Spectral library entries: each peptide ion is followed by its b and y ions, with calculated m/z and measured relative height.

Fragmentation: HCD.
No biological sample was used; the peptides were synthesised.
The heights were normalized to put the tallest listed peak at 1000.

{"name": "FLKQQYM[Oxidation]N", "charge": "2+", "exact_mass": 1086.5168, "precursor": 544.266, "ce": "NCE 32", "msms": [[133.061, 570, "y1"], [261.160, 310, "b2"], [280.096, 590, "y2"], [389.255, 80, "b3"], [443.159, 230, "y3"], [517.313, 290, "b4"], [645.372, 320, "b5"], [808.435, 230, "b6"], [827.372, 1000, "y6"], [940.456, 280, "y7"]]}

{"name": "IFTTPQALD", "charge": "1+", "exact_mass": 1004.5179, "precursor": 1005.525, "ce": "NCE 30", "msms": [[261.160, 160, "b2"], [362.207, 70, "b3"], [446.225, 40, "y4"], [543.277, 1000, "y5"], [644.325, 80, "y6"], [759.404, 70, "b7"]]}

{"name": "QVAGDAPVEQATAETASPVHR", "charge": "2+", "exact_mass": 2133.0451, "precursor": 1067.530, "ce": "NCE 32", "msms": [[175.119, 200, "y1"], [228.134, 180, "b2"], [299.171, 50, "b3"], [312.178, 90, "y2"], [508.299, 460, "y4"], [542.257, 250, "b6"], [595.331, 320, "y5"], [666.368, 90, "y6"], [767.416, 320, "y7"], [796.905, 540, "y15^2+"], [832.424, 270, "y16^2+"], [896.458, 330, "y8"], [918.448, 70, "y18^2+"], [953.966, 290, "y19^2+"], [967.496, 340, "y9"], [1003.500, 60, "y20^2+"], [1068.543, 530, "y10"], [1139.580, 530, "y11"], [1267.639, 410, "y12"], [1396.682, 340, "y13"], [1495.750, 70, "y14"], [1592.803, 1000, "y15"], [1663.840, 180, "y16"]]}

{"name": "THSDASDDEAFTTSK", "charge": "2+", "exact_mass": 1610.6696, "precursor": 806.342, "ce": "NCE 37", "msms": [[147.113, 100, "y1"], [234.145, 260, "y2"], [239.114, 1000, "b2"], [326.146, 120, "b3"], [335.193, 190, "y3"], [436.240, 250, "y4"], [441.173, 90, "b4"], [479.673, 20, "b9^2+"], [512.210, 50, "b5"], [583.309, 160, "y5"], [599.242, 20, "b6"], [654.346, 100, "y6"], [714.269, 30, "b7"], [755.818, 50, "y14^2+"], [783.388, 60, "y7"], [829.296, 70, "b8"], [898.415, 50, "y8"], [958.338, 100, "b9"], [1013.442, 20, "y9"], [1029.376, 110, "b10"], [1100.474, 50, "y10"], [1171.511, 50, "y11"], [1176.444, 20, "b11"], [1286.538, 40, "y12"], [1373.570, 130, "y13"]]}